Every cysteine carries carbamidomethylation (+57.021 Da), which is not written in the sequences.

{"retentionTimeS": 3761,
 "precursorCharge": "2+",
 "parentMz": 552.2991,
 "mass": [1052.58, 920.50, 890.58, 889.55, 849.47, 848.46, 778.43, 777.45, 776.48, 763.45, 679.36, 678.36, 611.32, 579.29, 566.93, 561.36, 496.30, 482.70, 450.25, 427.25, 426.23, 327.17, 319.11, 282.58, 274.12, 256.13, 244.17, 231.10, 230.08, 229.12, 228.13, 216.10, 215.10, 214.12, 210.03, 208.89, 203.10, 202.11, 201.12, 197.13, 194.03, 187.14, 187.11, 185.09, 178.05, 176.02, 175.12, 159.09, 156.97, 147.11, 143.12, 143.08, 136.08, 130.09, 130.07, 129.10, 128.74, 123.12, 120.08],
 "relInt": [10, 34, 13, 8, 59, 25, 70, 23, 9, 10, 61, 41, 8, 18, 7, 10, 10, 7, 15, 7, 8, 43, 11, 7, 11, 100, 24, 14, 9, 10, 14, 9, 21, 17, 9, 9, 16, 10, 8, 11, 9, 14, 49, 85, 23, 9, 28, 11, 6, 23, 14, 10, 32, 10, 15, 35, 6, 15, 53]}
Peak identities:
175.12 y1 +R
450.25 y3 +FQ
579.29 y4 +E
678.36 y5 +V
848.46 y7 +AV
185.09 b2 +[Acetyl]-AA
256.13 b3 +A
327.17 b4 +A
426.23 b5 +V
228.13 a3
214.12 int(AAA)
120.08 F immonium
Suggested sequence: [Acetyl]-AAAAVVEFQR 99%
Precursor error: +5.9 ppm
Bond coverage: 7 of 9
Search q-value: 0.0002
Species: Homo sapiens
Order not shown by the fragments: A1-A2, F8-Q9

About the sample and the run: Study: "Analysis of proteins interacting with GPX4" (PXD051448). This one is from Homo sapiens. Digestion enzyme: trypsin. Fragment spectra were generated by HCD and measured on LTQ Orbitrap.